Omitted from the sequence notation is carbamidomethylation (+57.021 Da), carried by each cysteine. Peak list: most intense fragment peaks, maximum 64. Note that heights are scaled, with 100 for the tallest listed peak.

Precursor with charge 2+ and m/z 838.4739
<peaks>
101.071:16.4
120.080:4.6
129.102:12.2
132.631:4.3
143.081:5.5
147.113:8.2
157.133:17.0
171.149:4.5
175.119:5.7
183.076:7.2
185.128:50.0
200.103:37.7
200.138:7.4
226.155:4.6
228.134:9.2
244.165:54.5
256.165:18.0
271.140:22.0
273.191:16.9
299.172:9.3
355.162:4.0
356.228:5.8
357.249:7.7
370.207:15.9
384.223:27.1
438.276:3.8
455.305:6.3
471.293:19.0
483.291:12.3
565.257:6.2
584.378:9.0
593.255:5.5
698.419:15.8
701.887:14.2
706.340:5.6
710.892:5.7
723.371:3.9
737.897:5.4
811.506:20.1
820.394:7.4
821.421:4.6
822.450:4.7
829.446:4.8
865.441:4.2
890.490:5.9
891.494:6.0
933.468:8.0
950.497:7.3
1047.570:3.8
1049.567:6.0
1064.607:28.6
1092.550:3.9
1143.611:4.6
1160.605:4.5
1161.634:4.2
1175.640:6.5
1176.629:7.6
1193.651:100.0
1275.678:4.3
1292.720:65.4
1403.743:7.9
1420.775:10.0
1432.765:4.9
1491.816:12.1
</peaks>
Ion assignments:
y11	1193.651
y12	1292.720
y2	244.165
b2	185.128
AQ internal	200.103
y10	1064.607
b4	384.223
AAQ internal	271.140
y7	811.506
y4	471.293
b3	256.165
a2	157.133
Q immonium	101.071
AAQV internal	370.207
y6	698.419
y13-H2O 2+	701.887
b5	483.291
y1-H2O	129.102
y14	1491.816
y13	1420.775
AQV internal	299.172
QV internal	228.134
y5	584.378
y1	147.113
y13-NH3	1403.743
y3	357.249
y11-NH3	1176.629
QV-CO internal	200.138
y11-H2O	1175.640
a4	356.228
y13 2+	710.892
AA internal	143.081
y14-NH3 2+	737.897
b14	1432.765
y2-H2O	226.155
b9	865.441
Proposed peptides: {"IAAQVEN[Ammonia-loss]GVLNINLPK": 0.70}

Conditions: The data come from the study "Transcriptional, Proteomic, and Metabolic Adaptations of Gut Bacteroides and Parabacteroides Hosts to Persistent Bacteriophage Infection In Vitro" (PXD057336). The sample was digested using trypsin. Acquisition details: instrument Orbitrap Exploris 480, fragmentation HCD.